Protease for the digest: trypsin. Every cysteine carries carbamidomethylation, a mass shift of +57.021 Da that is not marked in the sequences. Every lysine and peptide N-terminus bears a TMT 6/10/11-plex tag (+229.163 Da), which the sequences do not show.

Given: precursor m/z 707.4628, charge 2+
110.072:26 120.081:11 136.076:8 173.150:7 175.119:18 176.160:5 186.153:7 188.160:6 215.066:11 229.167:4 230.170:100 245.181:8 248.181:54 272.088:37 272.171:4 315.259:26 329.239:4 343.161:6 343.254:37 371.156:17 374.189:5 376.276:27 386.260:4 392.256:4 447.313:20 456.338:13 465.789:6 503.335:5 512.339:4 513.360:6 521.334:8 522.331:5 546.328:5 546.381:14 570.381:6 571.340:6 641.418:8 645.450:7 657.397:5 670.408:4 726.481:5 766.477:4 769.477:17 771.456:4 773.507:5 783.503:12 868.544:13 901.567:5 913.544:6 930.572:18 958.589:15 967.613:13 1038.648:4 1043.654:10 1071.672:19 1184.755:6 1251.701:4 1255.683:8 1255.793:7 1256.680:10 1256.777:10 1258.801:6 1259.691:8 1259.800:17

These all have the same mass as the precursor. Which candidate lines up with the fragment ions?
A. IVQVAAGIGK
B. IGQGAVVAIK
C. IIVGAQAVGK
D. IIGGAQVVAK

It is D, IIGGAQVVAK. Matched ions (b and y): 7 for A, 4 for B, 6 for C and 17 for D.

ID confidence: firm, 99%
Explained peaks: 230.170 is intact tag | 315.259 is a1+ | 343.254 is b1+ | 376.276 is y1+ | 447.313 is y2+ | 456.338 is b2+ | 513.360 is b3+ | 546.381 is y3+ | 570.381 is b4+ | 641.418 is b5+ | 645.450 is y4+ | 769.477 is b6+ | 773.507 is y5+ | 868.544 is b7+ | 901.567 is y7+ | 958.589 is y8+ | 967.613 is b8+ | 1038.648 is b9+ | 1071.672 is y9+